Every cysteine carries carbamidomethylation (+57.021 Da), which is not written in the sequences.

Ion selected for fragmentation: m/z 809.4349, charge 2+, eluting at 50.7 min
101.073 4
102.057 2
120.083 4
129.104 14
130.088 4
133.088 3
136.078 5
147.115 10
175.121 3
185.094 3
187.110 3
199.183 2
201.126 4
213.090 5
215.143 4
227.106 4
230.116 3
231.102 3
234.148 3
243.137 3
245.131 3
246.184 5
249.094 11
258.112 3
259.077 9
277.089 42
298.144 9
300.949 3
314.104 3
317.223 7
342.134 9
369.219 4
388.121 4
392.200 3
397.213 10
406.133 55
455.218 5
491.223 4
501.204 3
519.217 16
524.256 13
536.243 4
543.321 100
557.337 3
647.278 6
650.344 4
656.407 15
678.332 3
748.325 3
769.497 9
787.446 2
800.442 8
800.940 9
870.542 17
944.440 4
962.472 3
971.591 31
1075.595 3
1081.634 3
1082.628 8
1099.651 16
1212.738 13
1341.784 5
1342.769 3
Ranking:
1. M(+15.99)EELQTTLIPEAVK	0.99
Formula: C70H120N16O25S; Matched intensity: 81%; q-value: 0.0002; Protein match: Toxic anion resistance protein (RAK27_16020, A0AAW9JZT9); Residues: 210-223; Species: Carnobacterium maltaromaticum; Observed mass: 1616.855 Da; Order not fixed by the main ion series: M1-E2, P10-E11
Ion assignments: 101.07 (imm(Q)) | 102.06 (imm(E)) | 129.10 (y1-H2O) | 130.09 (y1-NH3) | 147.12 (y1) | 213.09 (b2-CH4SO) | 215.14 (internal TL) | 227.11 (internal PE) | 230.12 (internal QT) | 243.14 (internal EL) | 246.18 (y2) | 249.09 (a2) | 259.08 (b2-H2O) | 277.09 (b2) | 298.14 (internal PEA) | 317.22 (y3) | 342.13 (b3-CH4SO) | 388.12 (b3-H2O) | 397.21 (internal PEAV) | 406.13 (b3) | 455.22 (b4-CH4SO) | 491.22 (a4) | 501.20 (b4-H2O) | 519.22 (b4) | 543.32 (y5) | 647.28 (b5) | 656.41 (y6) | 748.33 (b6) | 769.50 (y7) | 870.54 (y8) | 962.47 (b8) | 971.59 (y9) | 1081.63 (y10-H2O) | 1082.63 (y10-NH3) | 1099.65 (y10) | 1212.74 (y11) | 1341.78 (y12)

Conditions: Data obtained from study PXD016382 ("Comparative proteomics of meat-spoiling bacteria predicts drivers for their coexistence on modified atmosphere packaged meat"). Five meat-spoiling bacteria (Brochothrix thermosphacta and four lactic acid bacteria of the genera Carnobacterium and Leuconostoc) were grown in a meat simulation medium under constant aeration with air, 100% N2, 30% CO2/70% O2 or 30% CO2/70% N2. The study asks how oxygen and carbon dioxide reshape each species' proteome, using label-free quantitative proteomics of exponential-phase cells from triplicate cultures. Sample conditions: material: bacterial cells; medium: meat simulation medium; time: exponential growth phase. The peptides come from proteins digested with trypsin. Fragmentation: HCD; instrument: Q Exactive HF-X.